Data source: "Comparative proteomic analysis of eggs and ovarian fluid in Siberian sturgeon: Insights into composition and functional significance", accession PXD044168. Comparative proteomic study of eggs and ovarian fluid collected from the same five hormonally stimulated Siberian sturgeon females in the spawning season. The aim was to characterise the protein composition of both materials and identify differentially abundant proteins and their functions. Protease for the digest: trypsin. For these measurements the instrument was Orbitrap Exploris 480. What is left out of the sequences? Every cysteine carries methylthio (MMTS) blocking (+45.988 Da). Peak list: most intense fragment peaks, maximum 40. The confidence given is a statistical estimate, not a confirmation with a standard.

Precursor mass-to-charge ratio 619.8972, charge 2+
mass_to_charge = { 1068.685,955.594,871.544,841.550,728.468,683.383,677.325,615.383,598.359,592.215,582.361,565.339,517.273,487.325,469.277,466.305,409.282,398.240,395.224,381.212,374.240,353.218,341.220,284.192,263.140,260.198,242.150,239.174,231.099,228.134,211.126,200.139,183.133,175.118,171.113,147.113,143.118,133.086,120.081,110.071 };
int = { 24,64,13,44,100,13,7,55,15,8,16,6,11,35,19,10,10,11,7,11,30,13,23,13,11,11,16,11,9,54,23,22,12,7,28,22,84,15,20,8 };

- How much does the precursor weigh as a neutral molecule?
  Applying (m/z − 1.00728) × 2 yields 1237.780 Da.

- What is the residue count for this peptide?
  11 residues in total.

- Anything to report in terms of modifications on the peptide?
  Negative.

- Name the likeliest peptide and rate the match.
  GILNLLQLNIK - very high

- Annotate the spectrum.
  a2 (143.12), y1 (147.11), b2 (171.11), internal LN-CO (200.14), internal LN (228.13), internal LQ (242.15), y2 (260.20), internal ILN (341.22), y3 (374.24), b4-NH3 (381.21), b4 (398.24), internal NLLQ (469.28), y4 (487.33), y5-NH3 (598.36), y5 (615.38), y6 (728.47), y7 (841.55), y8 (955.59), y9 (1068.69)

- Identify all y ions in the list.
  y1, y2, y3, y4, y5, y6, y7, y8 and y9.